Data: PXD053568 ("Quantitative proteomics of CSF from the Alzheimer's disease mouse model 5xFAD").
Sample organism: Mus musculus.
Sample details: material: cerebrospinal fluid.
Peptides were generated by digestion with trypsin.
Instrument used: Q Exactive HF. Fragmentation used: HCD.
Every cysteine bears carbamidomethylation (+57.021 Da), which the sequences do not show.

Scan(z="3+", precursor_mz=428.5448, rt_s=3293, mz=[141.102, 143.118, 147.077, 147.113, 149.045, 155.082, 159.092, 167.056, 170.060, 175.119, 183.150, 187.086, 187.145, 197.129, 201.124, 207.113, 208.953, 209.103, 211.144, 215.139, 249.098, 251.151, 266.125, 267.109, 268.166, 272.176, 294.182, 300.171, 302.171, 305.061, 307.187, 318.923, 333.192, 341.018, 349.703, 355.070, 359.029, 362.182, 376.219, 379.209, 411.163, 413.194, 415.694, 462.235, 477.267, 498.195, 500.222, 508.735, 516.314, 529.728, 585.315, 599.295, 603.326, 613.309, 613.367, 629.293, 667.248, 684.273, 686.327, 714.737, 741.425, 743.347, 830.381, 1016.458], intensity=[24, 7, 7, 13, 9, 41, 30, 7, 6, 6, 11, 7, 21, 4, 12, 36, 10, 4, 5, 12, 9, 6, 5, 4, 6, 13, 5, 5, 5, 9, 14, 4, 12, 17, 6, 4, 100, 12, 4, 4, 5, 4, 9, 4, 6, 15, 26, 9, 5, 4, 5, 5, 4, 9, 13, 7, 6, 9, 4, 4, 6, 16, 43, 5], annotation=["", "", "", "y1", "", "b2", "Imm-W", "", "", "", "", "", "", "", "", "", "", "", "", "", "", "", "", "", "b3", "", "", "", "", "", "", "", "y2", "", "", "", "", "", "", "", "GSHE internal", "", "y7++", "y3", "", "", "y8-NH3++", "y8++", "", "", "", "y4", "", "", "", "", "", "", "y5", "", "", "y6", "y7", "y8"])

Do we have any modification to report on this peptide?
No, nothing to report.

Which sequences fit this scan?
GPLWSGSHEWK (confidence 99%)

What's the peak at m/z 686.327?
Identity of m/z 686.327: y5 - the last 5 residues (SHEWK), charge 1+.

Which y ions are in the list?
y1, y2, y3, y4, y5, y6, y7 and y8.